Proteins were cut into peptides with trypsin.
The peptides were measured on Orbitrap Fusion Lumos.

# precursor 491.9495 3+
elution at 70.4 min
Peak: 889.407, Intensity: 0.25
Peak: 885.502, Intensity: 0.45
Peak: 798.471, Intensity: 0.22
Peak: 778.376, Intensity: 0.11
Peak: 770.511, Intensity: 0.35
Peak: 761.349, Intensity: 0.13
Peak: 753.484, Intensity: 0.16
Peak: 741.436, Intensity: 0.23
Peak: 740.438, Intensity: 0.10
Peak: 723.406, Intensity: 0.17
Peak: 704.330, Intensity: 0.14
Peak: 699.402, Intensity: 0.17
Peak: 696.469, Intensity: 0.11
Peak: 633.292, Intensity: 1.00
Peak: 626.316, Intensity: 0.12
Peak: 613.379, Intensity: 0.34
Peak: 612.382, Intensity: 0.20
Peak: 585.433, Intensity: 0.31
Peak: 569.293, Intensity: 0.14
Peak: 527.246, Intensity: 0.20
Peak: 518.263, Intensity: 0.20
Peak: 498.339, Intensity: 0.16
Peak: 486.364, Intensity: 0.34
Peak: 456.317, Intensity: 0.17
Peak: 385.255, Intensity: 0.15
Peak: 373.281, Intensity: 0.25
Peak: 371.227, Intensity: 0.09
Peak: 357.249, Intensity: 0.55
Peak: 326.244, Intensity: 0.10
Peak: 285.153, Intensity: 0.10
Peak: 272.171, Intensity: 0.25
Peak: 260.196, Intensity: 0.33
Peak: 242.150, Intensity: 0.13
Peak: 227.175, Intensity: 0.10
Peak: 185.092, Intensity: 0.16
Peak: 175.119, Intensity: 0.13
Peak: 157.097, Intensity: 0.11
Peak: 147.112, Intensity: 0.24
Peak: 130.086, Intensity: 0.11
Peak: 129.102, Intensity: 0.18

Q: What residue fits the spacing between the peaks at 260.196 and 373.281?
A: That is a gap of 113.085, so it matches leucine or isoleucine (L/I) (residue mass 113.084).

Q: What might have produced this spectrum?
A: KLEM(+15.99)DAGQVLLLK
How sure: high, 99%

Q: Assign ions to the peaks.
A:
mz,ion
129.102,y1-H2O
130.086,y1-NH3
147.112,y1
227.175,int. LL
260.196,y2
285.153,int. GQV
326.244,int. VLL
357.249,y6 2+
371.227,b3
373.281,y3
486.364,y4
518.263,b4
569.293,b5-CH4SO
585.433,y5
633.292,b5
696.469,y6-NH3
704.330,b6
753.484,y7-NH3
761.349,b7
770.511,y7
889.407,b8

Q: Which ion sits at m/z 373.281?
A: The signal at m/z 373.281 is annotated y3: the last 3 residues (LLK), charge 1+.